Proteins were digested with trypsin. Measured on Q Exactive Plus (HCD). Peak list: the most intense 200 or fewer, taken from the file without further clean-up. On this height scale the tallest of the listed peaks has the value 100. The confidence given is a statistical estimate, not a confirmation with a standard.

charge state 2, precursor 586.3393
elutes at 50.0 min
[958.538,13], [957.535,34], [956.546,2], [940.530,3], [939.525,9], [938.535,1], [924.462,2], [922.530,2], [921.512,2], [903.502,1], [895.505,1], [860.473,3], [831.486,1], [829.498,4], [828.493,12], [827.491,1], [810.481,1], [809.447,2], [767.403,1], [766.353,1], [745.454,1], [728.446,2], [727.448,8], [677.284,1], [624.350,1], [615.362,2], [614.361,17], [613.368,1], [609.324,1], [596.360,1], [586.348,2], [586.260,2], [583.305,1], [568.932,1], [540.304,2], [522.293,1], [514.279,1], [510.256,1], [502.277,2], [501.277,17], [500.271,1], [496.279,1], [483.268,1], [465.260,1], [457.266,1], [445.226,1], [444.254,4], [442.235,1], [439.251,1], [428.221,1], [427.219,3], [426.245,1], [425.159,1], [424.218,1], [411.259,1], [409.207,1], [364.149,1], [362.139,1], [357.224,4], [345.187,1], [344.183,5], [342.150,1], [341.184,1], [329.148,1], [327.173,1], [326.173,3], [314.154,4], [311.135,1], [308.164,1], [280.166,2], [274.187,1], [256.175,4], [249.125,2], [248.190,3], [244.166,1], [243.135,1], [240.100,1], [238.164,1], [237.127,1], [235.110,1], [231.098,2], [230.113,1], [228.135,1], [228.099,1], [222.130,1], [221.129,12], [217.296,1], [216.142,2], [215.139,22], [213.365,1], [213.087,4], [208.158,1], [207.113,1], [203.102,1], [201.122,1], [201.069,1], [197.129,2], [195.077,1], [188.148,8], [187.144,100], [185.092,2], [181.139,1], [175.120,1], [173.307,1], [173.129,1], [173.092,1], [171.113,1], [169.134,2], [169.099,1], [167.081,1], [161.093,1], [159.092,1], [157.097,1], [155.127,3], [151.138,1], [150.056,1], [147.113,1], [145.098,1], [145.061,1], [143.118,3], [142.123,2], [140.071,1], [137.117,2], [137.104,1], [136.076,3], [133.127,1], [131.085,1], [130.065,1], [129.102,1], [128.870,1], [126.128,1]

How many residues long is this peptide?
11 residues in total.

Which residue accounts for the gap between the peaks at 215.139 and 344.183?
The observed gap, 129.044, agrees with the residue mass of glutamate (E), 129.043.

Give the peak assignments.
155.127 = y1; 256.175 = y2; 357.224 = y3; 444.254 = y4; 501.277 = y5; 614.361 = y6; 727.448 = y7; 828.493 = y8; 957.535 = y9; 215.139 = b2; 344.183 = b3; 445.226 = b4; 137.117 = y1-H2O; 238.164 = y2-H2O; 426.245 = y4-H2O; 483.268 = y5-H2O; 810.481 = y8-H2O; 939.525 = y9-H2O; 197.129 = b2-H2O; 326.173 = b3-H2O; 427.219 = b4-H2O; 540.304 = b5-H2O; 187.144 = a2; 143.118 = LG-CO internal; 145.061 = GS internal; 171.113 = LG internal; 185.092 = TT-H2O internal; 203.102 = TT internal; 213.087 = ET-H2O internal; 231.098 = ET internal; 243.135 = IE internal; 457.266 = IETL internal; 188.148 = a2 M+1; 216.142 = b2 M+1; 327.173 = b3-H2O M+1; 345.187 = b3 M+1; 428.221 = b4-H2O M+1; 502.277 = y5 M+1; 615.362 = y6 M+1; 728.446 = y7 M+1; 829.498 = y8 M+1; 940.530 = y9-H2O M+1; 958.538 = y9 M+1

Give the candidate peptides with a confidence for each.
  TIETLLGSTTK(+8), near certain, 99%

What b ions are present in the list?
b2, b3 and b4.

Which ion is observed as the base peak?
The m/z 187.144 peak is a2, meaning the first 2 residues (TI), charge 1+, minus CO.